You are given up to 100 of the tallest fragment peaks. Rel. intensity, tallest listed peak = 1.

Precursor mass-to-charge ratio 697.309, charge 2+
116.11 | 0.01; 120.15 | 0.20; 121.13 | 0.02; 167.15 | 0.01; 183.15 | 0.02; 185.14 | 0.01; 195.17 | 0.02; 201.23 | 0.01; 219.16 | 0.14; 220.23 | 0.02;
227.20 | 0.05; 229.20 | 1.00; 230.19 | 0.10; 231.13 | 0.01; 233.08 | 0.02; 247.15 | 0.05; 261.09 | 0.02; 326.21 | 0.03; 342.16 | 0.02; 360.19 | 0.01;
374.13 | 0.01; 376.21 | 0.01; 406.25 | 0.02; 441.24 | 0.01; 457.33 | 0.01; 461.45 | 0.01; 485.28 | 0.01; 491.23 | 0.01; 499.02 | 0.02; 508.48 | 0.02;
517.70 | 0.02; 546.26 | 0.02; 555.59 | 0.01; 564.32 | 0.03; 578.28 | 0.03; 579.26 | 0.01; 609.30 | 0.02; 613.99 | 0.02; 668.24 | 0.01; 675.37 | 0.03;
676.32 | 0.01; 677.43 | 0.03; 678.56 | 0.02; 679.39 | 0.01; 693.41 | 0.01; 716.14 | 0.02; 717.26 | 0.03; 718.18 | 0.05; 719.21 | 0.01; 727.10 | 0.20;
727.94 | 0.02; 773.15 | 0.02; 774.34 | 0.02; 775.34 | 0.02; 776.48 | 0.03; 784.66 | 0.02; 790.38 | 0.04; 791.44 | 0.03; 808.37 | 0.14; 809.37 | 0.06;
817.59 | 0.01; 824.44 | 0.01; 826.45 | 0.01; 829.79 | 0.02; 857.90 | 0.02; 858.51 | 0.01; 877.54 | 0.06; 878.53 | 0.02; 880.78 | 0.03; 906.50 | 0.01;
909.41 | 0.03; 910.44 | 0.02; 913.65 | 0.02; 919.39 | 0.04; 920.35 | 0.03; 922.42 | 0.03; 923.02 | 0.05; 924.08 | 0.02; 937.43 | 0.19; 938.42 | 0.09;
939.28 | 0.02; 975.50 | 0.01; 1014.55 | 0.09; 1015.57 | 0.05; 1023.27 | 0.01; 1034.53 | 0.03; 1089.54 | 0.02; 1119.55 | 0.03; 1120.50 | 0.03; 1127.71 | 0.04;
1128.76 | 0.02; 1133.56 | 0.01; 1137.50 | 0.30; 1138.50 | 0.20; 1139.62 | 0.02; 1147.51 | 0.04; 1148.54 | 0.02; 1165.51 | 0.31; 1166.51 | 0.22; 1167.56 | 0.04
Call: EMFREDEPMPL
Reliability: 0.99
Chemical formula: C60H92N14O20S2
Theoretical neutral mass: 1392.6054 Da
Matched intensity: 53%
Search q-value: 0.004
Observed mass: 1392.603 Da
Cleavage: one end was not made by the enzyme
Order not fixed by the main ion series: E1-R4, E5-D6, P10-L11
Ion assignments:
* 120.15 = immonium F
* 229.20 = y_2
* 564.32 = b_4
* 675.37 = b_5-H2O
* 790.38 = b_6-H2O
* 808.37 = b_6
* 809.37 = b_6 13C
* 909.41 = a_7
* 919.39 = b_7-H2O
* 937.43 = b_7
* 938.42 = b_7 13C
* 1034.53 = b_8
* 1137.50 = a_9
* 1147.51 = b_9-H2O
* 1165.51 = b_9
* 1166.51 = b_9 13C

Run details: Cleaved with trypsin. MS instrument: Orbitrap Fusion | fragmentation: HCD. Fragment m/z values are accurate only to about 0.5.